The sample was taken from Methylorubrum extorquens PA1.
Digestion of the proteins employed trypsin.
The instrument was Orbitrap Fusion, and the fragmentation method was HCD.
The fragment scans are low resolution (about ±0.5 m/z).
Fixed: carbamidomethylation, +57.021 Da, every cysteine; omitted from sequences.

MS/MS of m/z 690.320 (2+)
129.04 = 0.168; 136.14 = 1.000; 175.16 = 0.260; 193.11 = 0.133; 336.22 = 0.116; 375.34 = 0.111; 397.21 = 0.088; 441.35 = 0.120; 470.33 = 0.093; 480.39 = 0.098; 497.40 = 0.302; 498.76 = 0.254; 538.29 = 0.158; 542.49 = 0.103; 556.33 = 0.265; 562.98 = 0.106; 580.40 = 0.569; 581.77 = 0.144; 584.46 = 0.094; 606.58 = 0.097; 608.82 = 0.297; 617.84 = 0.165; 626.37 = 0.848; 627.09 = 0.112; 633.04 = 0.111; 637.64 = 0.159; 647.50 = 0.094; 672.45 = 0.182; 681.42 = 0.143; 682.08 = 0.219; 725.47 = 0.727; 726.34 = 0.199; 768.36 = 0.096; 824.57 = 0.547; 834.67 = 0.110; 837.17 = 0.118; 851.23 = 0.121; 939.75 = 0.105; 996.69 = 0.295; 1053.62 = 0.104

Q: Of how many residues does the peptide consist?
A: Its length is 12 residues.

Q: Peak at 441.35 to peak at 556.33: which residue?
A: The observed gap, 114.98, agrees with the residue mass of aspartate (D), 115.03.

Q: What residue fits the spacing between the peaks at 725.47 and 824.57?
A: Taking the difference yields 99.10, in agreement with valine (V), residue mass 99.07.

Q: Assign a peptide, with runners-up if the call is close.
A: YGYGDVVEGQHR
How sure: 99%
Could also be: none

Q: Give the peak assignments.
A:
y1 175.16
y4 497.40
y5 626.37
y6 725.47
y7 824.57
y8++ 470.33
y9 996.69
y10++ 580.40
y11++ 608.82
b4 441.35
b5 556.33
y4-NH3 480.39
b5-H2O 538.29
p-H2O++ 681.42
y6 isotope 726.34

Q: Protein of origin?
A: Putative hydrolase (TK0001_1400, A0A1P8QPI9), residues 146 to 157 (shared; other genes: 2).

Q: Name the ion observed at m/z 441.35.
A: Ion b4 is the peak at m/z 441.35: the first 4 residues (YGYG), charge 1+.

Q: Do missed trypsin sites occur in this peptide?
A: No, none.